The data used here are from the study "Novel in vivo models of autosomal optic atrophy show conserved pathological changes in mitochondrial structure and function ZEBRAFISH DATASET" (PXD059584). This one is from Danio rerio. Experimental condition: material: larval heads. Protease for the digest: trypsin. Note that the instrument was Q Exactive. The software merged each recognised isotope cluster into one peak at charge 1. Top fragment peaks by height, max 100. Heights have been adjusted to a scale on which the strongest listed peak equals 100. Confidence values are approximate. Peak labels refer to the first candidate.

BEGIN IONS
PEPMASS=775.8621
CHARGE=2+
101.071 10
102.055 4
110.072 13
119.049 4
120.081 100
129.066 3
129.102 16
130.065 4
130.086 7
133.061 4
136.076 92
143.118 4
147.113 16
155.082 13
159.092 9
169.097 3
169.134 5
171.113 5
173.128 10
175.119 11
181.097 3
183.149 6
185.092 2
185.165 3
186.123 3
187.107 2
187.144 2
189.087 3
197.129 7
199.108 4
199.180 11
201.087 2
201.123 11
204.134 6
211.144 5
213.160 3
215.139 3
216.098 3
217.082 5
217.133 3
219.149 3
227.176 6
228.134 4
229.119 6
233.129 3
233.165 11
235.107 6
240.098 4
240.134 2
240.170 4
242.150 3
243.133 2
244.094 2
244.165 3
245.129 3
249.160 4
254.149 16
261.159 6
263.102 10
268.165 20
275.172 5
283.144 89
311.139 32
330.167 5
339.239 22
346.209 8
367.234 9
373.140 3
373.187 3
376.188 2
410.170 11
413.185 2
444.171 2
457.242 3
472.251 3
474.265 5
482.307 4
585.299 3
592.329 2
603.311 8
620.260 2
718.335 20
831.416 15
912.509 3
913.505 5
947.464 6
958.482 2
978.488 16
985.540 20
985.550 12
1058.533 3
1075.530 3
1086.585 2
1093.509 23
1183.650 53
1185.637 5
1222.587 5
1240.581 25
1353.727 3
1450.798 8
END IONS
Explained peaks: 147.113 (y1), 275.172 (y2), 346.209 (y3), 474.265 (y4), 603.311 (y5), 718.335 (y6), 831.416 (y7), 978.488 (y8), 1093.509 (y9), 1240.581 (y10), 311.139 (b2), 129.102 (y1-H2O), 130.086 (y1-NH3), 457.242 (y4-NH3), 585.299 (y5-H2O), 1222.587 (y10-H2O), 283.144 (a2), 201.123 (internal LD-CO), 229.119 (internal LD), 233.165 (internal FL-CO), 235.107 (internal FD-CO), 261.159 (internal FL), 263.102 (internal FD), 376.188 (internal DFL), 410.170 (internal FFD), 444.171 (internal DEQA), 101.071 (Q immonium), 102.055 (E immonium), 120.081 (F immonium), 136.076 (Y immonium)
Best hit: YFFDFLDEQAQK - near certain, 99%
PTMs: none; Monoisotopic mass: 1549.7089 Da; Intensity explained: 57%; Bonds covered: 10 of 11; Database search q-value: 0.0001; From protein: Plexin-B2a isoform X1 (plxnb2a.1, A0AC58J7C8); Residues: 1682-1693; Species: Danio rerio; Measured neutral mass: 1549.710 Da; Order not fixed by the main ion series: Y1-F2